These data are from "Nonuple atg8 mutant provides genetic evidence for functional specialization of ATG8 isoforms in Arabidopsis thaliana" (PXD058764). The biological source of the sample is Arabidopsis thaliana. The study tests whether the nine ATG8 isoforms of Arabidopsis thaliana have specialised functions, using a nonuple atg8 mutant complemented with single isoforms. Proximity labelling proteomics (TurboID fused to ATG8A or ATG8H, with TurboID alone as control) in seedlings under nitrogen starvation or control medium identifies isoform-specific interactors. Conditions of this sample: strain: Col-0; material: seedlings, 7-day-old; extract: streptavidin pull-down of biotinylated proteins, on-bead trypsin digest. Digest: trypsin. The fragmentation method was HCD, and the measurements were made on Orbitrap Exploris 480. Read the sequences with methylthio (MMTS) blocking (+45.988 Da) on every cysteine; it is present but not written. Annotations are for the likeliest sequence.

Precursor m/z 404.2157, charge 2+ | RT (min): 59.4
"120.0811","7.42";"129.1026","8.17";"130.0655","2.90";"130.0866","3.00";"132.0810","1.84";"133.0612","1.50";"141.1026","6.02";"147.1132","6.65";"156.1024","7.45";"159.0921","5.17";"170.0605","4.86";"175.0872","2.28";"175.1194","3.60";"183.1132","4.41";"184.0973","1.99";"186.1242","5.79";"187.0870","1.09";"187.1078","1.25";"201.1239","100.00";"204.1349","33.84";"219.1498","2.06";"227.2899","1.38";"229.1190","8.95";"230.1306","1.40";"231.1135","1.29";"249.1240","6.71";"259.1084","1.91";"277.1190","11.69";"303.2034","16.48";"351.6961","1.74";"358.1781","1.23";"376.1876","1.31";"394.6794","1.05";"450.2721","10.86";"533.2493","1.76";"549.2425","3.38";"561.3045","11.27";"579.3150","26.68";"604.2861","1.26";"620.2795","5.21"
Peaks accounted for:
ion	m/z
y1	147.11
y2	204.13
y3	303.20
y4	450.27
y5	579.32
b2	229.12
y1-H2O	129.10
y1-NH3	130.09
y2-H2O	186.12
y2-NH3	187.11
y5-H2O	561.30
a2	201.12
internal EF-CO	249.12
internal EF-H2O	259.11
internal EF	277.12
internal EFV-H2O	358.18
internal EFV	376.19
imm. F	120.08
Proposed sequence: DIEFVGK 99%
Mods: none; Theoretical neutral mass: 806.4174 Da; Precursor mass error: -0.7 ppm; Share of listed intensity explained: 81%; Neutral mass: 806.417 Da